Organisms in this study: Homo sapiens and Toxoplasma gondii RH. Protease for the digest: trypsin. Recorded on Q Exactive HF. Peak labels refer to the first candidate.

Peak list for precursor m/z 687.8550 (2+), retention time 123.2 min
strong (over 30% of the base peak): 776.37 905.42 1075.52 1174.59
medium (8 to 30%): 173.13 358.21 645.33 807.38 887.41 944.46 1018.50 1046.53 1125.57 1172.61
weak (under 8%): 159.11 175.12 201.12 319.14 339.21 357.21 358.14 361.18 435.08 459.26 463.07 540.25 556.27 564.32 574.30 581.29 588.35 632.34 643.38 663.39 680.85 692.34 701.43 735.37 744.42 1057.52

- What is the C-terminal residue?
  That is arginine (R).

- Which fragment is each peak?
  y1: 175.12
y3: 361.18
y5: 574.30
y6: 645.33
y7: 776.37
y8: 905.42
y9: 1018.50
y10: 1075.52
y11: 1174.59
b2: 201.12
b4: 357.21
y8-H2O: 887.41
y10-H2O: 1057.52
b4-H2O: 339.21
a2: 173.13

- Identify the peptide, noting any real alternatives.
  SIVGLEMANVADR [99%]

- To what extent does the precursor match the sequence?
  Theoretical m/z 687.8559; mass error -1.3 ppm.

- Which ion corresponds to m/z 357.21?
  The ion b4 accounts for m/z 357.21: the first 4 residues (SIVG), charge 1+.

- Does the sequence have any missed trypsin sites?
  None.

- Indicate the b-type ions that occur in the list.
  b2 and b4.